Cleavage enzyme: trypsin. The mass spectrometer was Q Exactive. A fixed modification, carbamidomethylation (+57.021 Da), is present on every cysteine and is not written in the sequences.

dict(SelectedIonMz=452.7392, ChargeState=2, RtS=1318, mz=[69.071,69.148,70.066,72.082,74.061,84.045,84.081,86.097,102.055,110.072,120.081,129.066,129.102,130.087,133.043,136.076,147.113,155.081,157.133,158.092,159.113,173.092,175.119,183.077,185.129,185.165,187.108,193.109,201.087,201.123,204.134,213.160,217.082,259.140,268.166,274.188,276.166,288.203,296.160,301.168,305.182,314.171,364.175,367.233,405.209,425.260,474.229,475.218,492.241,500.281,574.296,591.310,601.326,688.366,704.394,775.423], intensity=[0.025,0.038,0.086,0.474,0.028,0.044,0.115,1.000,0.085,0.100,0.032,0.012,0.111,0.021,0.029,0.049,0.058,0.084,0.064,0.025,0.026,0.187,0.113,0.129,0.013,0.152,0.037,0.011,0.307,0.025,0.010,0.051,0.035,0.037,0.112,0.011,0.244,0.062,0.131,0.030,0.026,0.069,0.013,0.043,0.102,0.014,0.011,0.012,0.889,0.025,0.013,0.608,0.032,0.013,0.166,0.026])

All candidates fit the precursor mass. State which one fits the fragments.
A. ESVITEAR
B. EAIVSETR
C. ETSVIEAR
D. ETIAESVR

Candidate B.

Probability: 99%
Ion assignments: 175.119 (y1), 276.166 (y2), 405.209 (y3), 492.241 (y4), 591.310 (y5), 296.160 (y5^2), 704.394 (y6), 775.423 (y7), 201.087 (b2), 314.171 (b3), 158.092 (y1-NH3), 259.140 (y2-NH3), 474.229 (y4-H2O), 475.218 (y4-NH3), 183.077 (b2-H2O), 102.055 (a1), 173.092 (a2), 157.133 (AI-CO internal), 159.113 (VS-CO internal), 185.129 (AI internal), 185.165 (IV-CO internal), 187.108 (VS internal), 213.160 (IV internal), 217.082 (SE internal), 72.082 (V immonium), 74.061 (T immonium), 84.045 (E-H2O immonium), 86.097 (L/I immonium)